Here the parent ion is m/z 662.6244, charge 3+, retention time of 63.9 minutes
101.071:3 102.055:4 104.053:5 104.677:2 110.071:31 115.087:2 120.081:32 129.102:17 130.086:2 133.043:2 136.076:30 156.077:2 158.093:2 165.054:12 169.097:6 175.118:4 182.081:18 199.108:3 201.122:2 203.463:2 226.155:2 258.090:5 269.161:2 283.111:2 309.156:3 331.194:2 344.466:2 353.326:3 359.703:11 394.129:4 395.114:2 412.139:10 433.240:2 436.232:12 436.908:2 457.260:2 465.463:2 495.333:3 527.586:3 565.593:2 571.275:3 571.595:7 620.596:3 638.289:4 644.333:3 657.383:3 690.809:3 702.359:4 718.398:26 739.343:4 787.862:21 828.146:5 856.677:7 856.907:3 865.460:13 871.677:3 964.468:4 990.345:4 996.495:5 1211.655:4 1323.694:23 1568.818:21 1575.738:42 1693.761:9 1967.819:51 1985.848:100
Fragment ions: 175.118 -> y1 +R; 436.232 -> y4 +GFG; 331.194 -> y6^2+ +PK; 718.398 -> y7 +G; 359.703 -> y7^2+; 865.460 -> y8 +F; 433.240 -> y8^2+; 996.495 -> y9 +M; 739.343 -> y13^2+; 787.862 -> y14^2+ +P; 412.139 -> b3 +C[Carbamidomethyl]NH; 990.345 -> b8; 158.093 -> y1-17; 1693.761 -> y15-18; 394.129 -> b3-18; 395.114 -> b3-17; 133.043 -> a1; 1985.848 -> precursor; 104.053 -> immonium M; 110.071 -> immonium H; 120.081 -> immonium F; 136.076 -> immonium Y
Top candidate: C[Carbamidomethyl]NHPC[Carbamidomethyl]YSAMFGPKGFGR
Chance of being right: 0.99
Lower-ranked matches: n/a
Modifications: carbamidomethylation on C1 and carbamidomethylation on C5 | Calculated mass: 1984.8495 Da | Intensity explained: 52% | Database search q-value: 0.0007 | Residues whose order the peaks leave open: C1-H3, C5-A8, P12-K13, G14-G16

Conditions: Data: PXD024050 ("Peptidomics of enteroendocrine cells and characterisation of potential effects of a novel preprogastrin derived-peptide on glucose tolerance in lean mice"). The sample under study is from Mus musculus. The peptides were not produced by a protease digestion step. Source instrument: Q Exactive.